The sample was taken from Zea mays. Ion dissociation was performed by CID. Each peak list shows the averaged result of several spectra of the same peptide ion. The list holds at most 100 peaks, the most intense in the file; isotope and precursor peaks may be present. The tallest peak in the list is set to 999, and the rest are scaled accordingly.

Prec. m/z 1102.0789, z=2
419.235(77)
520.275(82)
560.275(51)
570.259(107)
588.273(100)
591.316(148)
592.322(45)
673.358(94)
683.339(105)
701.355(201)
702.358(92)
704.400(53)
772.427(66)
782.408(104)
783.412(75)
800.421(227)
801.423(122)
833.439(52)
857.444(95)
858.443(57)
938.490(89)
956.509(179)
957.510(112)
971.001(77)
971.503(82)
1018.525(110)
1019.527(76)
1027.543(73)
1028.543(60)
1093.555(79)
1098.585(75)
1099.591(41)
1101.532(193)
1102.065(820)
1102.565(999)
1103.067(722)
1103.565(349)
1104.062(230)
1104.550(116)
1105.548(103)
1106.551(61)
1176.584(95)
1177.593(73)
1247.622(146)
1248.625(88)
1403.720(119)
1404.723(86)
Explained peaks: 1102.565 = parent(2+) iso1, 1102.065 = parent(2+), 1103.067 = parent(2+) iso2, 1103.565 = parent(2+) iso3, 800.421 = b8, 701.355 = b7, 956.509 = b10, 591.316 = y5, 1247.622 = y12, 801.423 = b8 iso1, 1403.720 = y14, 957.510 = b10 iso1, 1018.525 = y9, 570.259 = b6-H2O, 683.339 = b7-H2O, 782.408 = b8-H2O, 588.273 = b6, 1176.584 = y11, 857.444 = b9, 673.358 = a7, 702.358 = b7 iso1, 938.490 = b10-H2O, 1248.625 = y12 iso1, 1404.723 = y14 iso1, 971.503 = b20(2+) iso1, 520.275 = y4, 1093.555 = parent-NH3(2+), 419.235 = y3, 971.001 = b20(2+), 1019.527 = y9 iso1, 1098.585 = b12, 783.412 = b8-H2O iso1, 1027.543 = b11, 1177.593 = y11 iso1, 772.427 = a8, 1028.543 = b11 iso1, 858.443 = b9 iso1, 704.400 = y6, 833.439 = y7, 560.275 = a6, 592.322 = y5 iso1, 1099.591 = b12 iso1
Candidates, best first:
1. GWGTSVIVGVAASGQEIATRPF	0.99
Formula: C99H155N27O30 | Calculated mass: 2202.1433 Da | Matched intensity: 90% | Cleavages seen: 14 of 21